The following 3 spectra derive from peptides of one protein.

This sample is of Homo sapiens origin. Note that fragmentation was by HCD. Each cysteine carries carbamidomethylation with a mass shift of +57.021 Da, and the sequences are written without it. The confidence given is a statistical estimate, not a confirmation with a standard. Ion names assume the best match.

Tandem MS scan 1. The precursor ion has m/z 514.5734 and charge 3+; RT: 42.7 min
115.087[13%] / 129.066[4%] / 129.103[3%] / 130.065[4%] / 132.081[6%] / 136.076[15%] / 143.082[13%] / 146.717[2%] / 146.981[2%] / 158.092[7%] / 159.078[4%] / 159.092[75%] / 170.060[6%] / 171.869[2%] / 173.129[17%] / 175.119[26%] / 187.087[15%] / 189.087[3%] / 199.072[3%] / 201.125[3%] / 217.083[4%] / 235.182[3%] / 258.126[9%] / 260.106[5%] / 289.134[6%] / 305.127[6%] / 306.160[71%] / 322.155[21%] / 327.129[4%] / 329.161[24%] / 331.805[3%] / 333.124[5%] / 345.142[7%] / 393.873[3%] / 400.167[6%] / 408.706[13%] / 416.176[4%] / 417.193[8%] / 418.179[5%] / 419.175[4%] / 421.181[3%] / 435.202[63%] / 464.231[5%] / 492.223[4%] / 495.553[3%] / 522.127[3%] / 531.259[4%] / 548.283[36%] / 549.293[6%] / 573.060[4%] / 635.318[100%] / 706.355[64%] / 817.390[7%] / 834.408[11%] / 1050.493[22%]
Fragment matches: y1 175.119 | y2 306.160 | y3 435.202 | y4 548.283 | y5 635.318 | y6 706.355 | y7 834.408 | y9 1050.493 | b2 143.082 | b3 329.161 | b4 492.223 | y1-NH3 158.092 | y2-NH3 289.134 | y3-H2O 417.193 | y3-NH3 418.179 | y4-NH3 531.259 | y7-NH3 817.390 | y7-H2O++ 408.706 | a2 115.087 | a4 464.231 | int. SI-CO 173.129 | int. SE-CO 189.087 | int. SE-H2O 199.072 | int. SI 201.125 | int. SE 217.083 | int. SEQ-H2O 327.129 | int. SEQ 345.142 | int. SEQA 416.176 | Y immonium 136.076 | W immonium 159.092
Rank 1: AAWYSEQASIEMR
Reliability: 99%

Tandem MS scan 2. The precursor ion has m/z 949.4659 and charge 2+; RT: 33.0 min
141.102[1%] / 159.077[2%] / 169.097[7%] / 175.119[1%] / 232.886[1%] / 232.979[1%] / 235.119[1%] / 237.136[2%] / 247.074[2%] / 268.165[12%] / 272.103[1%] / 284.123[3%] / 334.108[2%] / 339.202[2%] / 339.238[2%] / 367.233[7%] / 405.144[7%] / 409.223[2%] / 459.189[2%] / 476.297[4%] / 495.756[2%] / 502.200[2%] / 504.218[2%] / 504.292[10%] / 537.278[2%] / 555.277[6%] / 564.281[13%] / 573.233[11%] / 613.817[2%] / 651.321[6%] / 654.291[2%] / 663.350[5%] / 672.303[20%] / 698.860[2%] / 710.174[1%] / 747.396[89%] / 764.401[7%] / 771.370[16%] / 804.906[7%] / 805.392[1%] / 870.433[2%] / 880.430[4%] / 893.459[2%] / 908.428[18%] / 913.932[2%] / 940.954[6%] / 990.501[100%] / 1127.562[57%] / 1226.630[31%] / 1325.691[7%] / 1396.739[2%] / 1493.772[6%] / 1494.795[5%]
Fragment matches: y1 175.119 | y3 409.223 | y5 537.278 | y6 651.321 | y7 764.401 | y8 893.459 | y9 990.501 | y9++ 495.756 | y10 1127.562 | y10++ 564.281 | y11 1226.630 | y11++ 613.817 | y12 1325.691 | y12++ 663.350 | y13 1396.739 | y13++ 698.860 | y14 1493.772 | y14++ 747.396 | y15++ 804.906 | y16++ 870.433 | y17++ 913.932 | b2 159.077 | b4 405.144 | b5 502.200 | b6 573.233 | b7 672.303 | b8 771.370 | b9 908.428 | y10-H2O++ 555.277 | b3-H2O 272.103 | b7-H2O 654.291 | a9 880.430 | precursor-NH3++ 940.954 | int. PA-CO 141.102 | int. PA 169.097 | int. HP 235.119 | int. VH 237.136 | int. MD 247.074 | int. PAV 268.165 | int. DPA 284.123 | int. SMD 334.108 | int. PAVV 367.233 | int. PAVVH 504.292
Rank 1: ASMDPAVVHPELNGAAYR
Reliability: 99%

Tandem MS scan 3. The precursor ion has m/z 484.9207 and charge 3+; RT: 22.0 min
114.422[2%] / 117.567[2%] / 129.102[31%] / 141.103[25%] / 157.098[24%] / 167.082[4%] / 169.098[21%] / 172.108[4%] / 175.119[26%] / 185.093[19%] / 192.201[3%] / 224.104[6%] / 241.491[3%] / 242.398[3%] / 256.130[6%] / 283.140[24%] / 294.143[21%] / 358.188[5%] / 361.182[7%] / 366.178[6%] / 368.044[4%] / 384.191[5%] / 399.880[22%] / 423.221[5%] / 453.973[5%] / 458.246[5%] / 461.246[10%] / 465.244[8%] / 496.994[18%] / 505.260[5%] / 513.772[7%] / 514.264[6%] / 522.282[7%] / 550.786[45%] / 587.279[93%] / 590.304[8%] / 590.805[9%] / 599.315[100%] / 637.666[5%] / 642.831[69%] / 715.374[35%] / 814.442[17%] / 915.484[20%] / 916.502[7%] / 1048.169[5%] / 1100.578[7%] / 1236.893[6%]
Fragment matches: y1 175.119 | y3 361.182 | y5 587.279 | y5++ 294.143 | y6 715.374 | y6++ 358.188 | y7 814.442 | y8 915.484 | y8++ 458.246 | y9++ 522.282 | y10 1100.578 | y10++ 550.786 | y11++ 599.315 | y11+++ 399.880 | y12++ 642.831 | b2 169.098 | b3 256.130 | y9-NH3++ 513.772 | y11-H2O++ 590.304 | y11-NH3++ 590.805 | a2 141.103 | int. PS-CO 157.098 | int. PS-H2O 167.082 | int. PS 185.093 | int. PGQ 283.140 | int. PGQT 384.191
Rank 1: APSPGQTVKPEADR
Reliability: 99%

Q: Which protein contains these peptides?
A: C-terminal-binding protein 1 (CTBP1, Q13363).

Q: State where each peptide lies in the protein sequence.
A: AAWYSEQASIEMR (316-328), ASMDPAVVHPELNGAAYR (363-380), APSPGQTVKPEADR (420-433).

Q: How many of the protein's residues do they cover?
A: 45/440 residues (10%).